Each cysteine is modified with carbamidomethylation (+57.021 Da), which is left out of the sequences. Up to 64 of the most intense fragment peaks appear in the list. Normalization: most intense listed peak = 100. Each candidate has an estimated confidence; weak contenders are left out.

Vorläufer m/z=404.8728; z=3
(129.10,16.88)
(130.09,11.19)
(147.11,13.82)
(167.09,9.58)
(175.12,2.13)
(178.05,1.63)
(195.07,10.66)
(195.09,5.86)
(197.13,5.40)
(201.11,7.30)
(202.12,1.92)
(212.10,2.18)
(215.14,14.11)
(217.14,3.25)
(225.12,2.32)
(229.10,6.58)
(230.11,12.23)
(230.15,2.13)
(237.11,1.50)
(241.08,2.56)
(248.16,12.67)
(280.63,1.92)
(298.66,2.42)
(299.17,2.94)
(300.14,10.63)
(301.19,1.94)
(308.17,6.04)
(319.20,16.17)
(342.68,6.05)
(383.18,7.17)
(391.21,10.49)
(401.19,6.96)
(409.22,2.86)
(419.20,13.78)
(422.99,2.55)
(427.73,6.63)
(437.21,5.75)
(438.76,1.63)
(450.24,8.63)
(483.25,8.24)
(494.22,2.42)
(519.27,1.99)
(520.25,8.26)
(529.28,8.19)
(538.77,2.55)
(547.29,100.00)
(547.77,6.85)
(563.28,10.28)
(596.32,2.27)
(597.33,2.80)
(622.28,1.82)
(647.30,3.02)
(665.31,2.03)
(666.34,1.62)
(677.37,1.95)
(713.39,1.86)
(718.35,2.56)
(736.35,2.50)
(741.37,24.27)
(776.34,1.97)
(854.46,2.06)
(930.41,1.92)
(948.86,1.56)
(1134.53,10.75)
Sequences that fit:
1. TQELGHPMATK (99%)
Modifications: none
Precursor mass error: -0.2 ppm
Explained intensity: 67%
Cleavages seen: 9 of 10
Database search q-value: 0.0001
Source protein: Geranylgeranyl pyrophosphate synthase (LOC113500426, A0A7E5W8L1)
Protein positions: 108-118
Precursor neutral mass: 1211.597 Da
Explained peaks:
ion	m/z
y(1)	147.11
y(2)	248.16
y(3)	319.20
y(4)	450.24
y(5)	547.29
y(6) 2+	342.68
y(7)	741.37
y(8)	854.46
y(8) 2+	427.73
b(2)	230.11
y(1)-H2O	129.10
y(1)-NH3	130.09
y(2)-H2O	230.15
y(3)-H2O	301.19
y(5)-H2O	529.28
y(6)-H2O	666.34
y(9)-H2O 2+	483.25
y(10)-NH3 2+	547.77
b(2)-H2O	212.10
a(2)	202.12
GH-CO internal	167.09
GH internal	195.09
PM-CO internal	201.11
PM internal	229.10
PMA internal	300.14
LGH internal	308.17
PMAT internal	401.19

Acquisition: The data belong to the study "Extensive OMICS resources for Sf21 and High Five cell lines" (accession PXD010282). Species listed for the study: Spodoptera frugiperda and Trichoplusia ni. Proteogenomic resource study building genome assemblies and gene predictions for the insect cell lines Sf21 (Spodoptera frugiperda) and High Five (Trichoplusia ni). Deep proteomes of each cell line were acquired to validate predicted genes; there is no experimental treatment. Recorded for this sample: strain: High Five; material: cells; extract: tryptic peptides, high pH reversed-phase prefractionated; method: MaxQuant Andromeda peak list, HCD FTMS. Digest: trypsin. Note that fragments of known charge are reported as if singly charged.